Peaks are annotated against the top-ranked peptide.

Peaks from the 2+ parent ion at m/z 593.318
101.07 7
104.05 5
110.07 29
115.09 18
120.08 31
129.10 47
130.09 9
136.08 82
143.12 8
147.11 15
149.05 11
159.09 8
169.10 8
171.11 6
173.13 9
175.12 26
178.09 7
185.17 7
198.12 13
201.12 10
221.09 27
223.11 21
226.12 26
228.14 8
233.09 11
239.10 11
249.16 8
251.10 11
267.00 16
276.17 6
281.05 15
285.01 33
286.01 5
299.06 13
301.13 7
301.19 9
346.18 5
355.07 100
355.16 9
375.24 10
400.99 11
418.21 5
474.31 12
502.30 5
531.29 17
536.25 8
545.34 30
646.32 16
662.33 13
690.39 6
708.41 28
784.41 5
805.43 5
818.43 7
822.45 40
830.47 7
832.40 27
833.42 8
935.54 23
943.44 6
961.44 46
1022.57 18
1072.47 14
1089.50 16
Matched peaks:
- 175.12: y1+ +R
- 375.24: y3+ +IS
- 474.31: y4+ +V
- 545.34: y5+ +A
- 708.41: y6+ +Y
- 822.45: y7+ +N
- 935.54: y8+ +L
- 1022.57: y9+ +S
- 251.10: b2+ +YS
- 805.43: y7-NH3+
- 233.09: b2-H2O+
- 346.18: b3-H2O+
- 223.11: a2+
- 136.08: Y immonium
Likeliest peptide: YSLNYAVISR
Reliability: 0.99
Modified residues: none
Calculated monoisotopic mass: 1184.6190 Da
Matched intensity: 30%
Source protein: Folic acid synthesis protein FOL1 (FOL1, P53848)
Protein's organism: Saccharomyces cerevisiae
Measured neutral mass: 1184.621 Da

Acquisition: Material from Saccharomyces cerevisiae was analysed. Sample details: material: mitochondria; genotype: fmp40 deletion; method: Orbitrap Exploris 480, DDA positive mode. For digestion, trypsin was used. These are HCD spectra.